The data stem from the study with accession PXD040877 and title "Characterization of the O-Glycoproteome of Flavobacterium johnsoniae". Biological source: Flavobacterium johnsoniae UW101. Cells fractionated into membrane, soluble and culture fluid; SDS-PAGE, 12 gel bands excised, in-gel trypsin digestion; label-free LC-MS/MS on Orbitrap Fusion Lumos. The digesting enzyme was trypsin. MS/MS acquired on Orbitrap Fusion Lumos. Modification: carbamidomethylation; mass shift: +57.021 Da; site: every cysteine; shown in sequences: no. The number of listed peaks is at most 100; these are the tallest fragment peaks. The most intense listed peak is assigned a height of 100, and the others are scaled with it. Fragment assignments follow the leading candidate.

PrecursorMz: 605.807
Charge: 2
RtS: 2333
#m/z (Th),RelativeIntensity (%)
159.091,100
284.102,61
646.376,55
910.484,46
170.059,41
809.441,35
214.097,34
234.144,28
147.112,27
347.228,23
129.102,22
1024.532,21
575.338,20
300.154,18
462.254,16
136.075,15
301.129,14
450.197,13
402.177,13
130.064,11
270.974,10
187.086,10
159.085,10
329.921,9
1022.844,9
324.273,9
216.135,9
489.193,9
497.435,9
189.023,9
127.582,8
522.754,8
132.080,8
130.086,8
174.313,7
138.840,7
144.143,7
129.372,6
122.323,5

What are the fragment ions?
159.09	imm. W
284.10	b2-NH3
646.38	y6
910.48	y8
809.44	y7
234.14	y2
147.11	y1
347.23	y3
129.10	y1-H2O
1024.53	y9
575.34	y5
300.15	int. ALD
462.25	y4
136.08	imm. Y
301.13	b2
450.20	int. NTYA
402.18	b3
216.14	y2-H2O
130.09	y1-NH3

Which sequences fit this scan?
WNTYALDLSK - 99%

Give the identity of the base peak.
mz=159.091; ion=imm. W; description=the immonium ion of tryptophan